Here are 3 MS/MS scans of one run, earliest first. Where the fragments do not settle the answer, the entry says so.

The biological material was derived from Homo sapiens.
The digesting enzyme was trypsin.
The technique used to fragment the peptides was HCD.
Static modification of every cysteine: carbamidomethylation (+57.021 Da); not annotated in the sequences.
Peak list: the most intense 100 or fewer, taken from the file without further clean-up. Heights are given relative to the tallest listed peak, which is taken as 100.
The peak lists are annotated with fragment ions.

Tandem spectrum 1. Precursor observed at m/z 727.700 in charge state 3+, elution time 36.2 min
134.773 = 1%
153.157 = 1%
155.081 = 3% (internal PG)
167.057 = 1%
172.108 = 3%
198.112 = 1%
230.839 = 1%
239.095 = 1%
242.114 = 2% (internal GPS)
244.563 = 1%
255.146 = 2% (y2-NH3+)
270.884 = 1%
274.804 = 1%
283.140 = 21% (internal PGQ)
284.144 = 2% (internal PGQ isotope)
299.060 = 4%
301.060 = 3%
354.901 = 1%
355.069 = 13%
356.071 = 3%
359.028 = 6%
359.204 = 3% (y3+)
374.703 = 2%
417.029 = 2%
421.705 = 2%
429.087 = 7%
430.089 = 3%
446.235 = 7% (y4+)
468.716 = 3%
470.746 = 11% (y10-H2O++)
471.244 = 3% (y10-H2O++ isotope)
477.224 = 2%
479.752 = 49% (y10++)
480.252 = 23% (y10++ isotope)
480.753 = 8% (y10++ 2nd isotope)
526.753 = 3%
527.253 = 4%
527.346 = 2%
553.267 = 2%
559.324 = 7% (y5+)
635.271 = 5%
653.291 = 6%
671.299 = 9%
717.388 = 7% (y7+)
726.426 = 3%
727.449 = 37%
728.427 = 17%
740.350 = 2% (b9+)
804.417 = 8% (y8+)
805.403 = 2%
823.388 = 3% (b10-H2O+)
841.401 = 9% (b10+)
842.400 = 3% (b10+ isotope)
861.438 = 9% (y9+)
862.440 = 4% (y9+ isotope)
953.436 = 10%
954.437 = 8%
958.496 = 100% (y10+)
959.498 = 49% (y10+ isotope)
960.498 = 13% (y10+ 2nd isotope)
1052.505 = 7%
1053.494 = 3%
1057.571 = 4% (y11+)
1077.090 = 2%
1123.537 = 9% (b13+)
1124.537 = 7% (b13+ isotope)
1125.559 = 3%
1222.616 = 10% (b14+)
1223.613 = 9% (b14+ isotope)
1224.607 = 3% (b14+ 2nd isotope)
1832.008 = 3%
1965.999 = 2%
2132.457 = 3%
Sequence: VAPGPSSGSTPGQVPGSSALSSPR with an M+1 precursor
ID confidence: fairly high, 90%
Bonds covered: 10 of 23
Residues whose order the peaks leave open: V1-S9, P11-Q13, S18-A19, S22-R24

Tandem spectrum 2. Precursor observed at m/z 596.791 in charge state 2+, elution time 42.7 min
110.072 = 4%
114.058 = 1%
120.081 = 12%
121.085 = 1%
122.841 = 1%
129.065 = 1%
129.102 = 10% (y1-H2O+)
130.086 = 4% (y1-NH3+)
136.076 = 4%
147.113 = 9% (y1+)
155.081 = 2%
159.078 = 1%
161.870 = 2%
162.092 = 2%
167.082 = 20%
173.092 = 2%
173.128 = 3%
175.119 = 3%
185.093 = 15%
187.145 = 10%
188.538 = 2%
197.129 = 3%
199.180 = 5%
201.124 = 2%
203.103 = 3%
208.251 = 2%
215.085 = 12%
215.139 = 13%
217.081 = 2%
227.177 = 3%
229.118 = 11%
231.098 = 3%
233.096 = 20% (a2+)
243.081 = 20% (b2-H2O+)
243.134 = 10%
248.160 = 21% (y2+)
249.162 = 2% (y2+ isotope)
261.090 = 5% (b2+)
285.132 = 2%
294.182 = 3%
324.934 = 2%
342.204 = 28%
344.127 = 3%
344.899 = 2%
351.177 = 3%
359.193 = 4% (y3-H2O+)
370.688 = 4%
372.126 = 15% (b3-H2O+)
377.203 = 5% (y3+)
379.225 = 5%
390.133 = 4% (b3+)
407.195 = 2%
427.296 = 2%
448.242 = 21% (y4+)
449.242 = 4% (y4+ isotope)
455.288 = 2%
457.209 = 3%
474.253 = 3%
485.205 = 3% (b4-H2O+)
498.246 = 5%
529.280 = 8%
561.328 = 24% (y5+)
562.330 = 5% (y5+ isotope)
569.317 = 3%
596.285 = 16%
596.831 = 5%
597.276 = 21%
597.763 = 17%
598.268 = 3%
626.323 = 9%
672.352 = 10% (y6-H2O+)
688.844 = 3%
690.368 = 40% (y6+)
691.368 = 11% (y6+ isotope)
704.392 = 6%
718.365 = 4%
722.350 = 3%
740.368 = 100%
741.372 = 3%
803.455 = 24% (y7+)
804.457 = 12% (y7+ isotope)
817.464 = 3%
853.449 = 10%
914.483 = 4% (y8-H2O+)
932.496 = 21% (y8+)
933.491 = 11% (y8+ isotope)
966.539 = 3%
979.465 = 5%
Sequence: EMELELAQ[Deamidated]TK
ID confidence: high, 99%
Bonds covered: 8 of 9
Residues whose order the peaks leave open: E1-M2

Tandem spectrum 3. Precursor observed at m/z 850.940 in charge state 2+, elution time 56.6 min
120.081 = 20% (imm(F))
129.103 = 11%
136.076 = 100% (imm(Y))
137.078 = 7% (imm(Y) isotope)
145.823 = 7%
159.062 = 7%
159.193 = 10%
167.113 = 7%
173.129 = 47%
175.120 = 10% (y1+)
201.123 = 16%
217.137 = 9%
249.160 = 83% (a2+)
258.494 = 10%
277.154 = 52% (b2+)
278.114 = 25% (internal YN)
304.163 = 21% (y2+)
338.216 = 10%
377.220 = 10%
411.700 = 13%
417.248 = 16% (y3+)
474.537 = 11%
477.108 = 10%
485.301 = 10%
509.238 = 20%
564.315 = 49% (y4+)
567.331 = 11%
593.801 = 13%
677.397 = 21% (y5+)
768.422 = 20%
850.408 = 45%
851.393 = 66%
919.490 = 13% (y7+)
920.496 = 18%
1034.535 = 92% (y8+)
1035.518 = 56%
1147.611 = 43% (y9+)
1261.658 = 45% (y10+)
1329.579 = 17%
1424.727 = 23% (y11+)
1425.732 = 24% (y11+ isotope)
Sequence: YLYNLN[Deamidated]NQIFIER
ID confidence: very low, 35%
Other candidates: YLYNLNNQ[Deamidated]IFIER (very low, 30%); YLYNLNN[Deamidated]QIFIER (very low, 30%)
These differ only in where the modification sits.